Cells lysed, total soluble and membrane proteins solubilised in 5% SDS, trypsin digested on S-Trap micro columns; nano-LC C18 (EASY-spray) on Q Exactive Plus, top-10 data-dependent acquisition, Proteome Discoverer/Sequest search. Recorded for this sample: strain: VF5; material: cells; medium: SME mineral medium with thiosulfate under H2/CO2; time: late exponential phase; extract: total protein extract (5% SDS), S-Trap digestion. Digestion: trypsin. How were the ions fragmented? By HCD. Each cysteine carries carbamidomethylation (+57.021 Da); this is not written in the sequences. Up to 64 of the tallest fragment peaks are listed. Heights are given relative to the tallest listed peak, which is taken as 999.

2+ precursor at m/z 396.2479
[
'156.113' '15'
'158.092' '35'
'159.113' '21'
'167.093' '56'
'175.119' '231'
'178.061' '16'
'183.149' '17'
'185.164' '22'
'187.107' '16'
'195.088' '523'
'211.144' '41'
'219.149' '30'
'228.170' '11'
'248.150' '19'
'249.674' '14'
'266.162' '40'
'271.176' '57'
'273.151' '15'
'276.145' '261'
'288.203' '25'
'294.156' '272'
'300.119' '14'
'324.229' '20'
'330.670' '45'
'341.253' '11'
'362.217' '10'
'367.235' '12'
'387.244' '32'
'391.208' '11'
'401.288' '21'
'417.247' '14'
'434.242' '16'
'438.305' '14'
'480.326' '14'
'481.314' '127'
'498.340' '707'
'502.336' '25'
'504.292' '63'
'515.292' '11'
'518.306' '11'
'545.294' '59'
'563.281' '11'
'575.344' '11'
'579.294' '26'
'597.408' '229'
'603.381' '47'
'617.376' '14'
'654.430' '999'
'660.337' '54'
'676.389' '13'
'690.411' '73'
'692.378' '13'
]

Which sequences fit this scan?
#1 HGVPLLR, probability 0.99

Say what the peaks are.
158.09 y1-NH3
167.09 a2
175.12 y1
183.15 int(PL-CO)
195.09 b2
211.14 int(PL)
249.67 y4(2+)
266.16 a3
271.18 y2-NH3
276.15 b3-H2O
288.20 y2
294.16 b3
324.23 int(PLL)
367.24 int(GVPL)
387.24 p-H2O(2+)
391.21 b4
401.29 y3
480.33 y4-H2O
481.31 y4-NH3
498.34 y4
504.29 b5
597.41 y5
617.38 b6
654.43 y6

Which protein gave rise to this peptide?
Large ribosomal subunit protein uL3 (rplC, O66431), residues 73 to 79.